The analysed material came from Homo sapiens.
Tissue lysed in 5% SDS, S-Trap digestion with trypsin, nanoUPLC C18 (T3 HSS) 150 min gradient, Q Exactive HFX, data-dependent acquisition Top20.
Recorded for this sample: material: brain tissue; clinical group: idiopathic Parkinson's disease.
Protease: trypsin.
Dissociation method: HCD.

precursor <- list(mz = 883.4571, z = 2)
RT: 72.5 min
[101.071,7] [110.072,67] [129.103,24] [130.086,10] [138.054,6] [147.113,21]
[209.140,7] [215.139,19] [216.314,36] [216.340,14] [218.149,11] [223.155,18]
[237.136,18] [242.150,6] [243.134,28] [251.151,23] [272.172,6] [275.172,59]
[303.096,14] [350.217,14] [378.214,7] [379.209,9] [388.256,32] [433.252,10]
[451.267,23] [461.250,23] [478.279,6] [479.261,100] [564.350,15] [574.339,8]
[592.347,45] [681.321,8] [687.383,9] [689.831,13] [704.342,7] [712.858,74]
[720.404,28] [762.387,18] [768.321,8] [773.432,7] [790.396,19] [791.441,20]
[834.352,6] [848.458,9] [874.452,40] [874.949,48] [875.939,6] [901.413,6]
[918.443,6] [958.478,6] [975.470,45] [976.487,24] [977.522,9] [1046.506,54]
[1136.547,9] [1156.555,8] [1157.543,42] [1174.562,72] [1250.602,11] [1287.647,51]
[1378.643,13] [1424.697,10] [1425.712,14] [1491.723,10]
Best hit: EIVHIQAGQCGNQIGAK
How sure: 50%
Other possibilities: EIVHLQAGQCGNQIGAK 50%
The I/L forms fit the peaks equally well.
Fragment ions (best match): 101.071 immonium Q; 110.072 immonium H; 129.103 y1-H2O; 130.086 y1-NH3; 147.113 y1; 209.140 int(VH-CO); 215.139 a2; 218.149 y2; 223.155 int(HI-CO); 237.136 int(VH); 242.150 int(IQ); 243.134 b2; 251.151 int(HI); 275.172 y3; 350.217 int(IVH); 379.209 int(HIQ); 388.256 y4; 451.267 a4; 461.250 b4-H2O; 478.279 int(VHIQ); 479.261 b4; 564.350 a5; 574.339 b5-H2O; 592.347 b5; 681.321 b13-NH3^2; 687.383 y7; 689.831 b13^2; 704.342 y14-NH3^2; 712.858 y14^2; 720.404 b6; 762.387 y15^2; 773.432 b7-H2O; 790.396 y8; 791.441 b7; 848.458 b8; 874.452 p-H2O^2; 874.949 p-NH3^2; 901.413 y9-NH3; 918.443 y9; 975.470 y10; 1046.506 y11; 1136.547 b11; 1157.543 y12-NH3; 1174.562 y12; 1250.602 b12; 1287.647 y13; 1378.643 b13; 1424.697 y14; 1425.712 y14 isotope; 1491.723 b14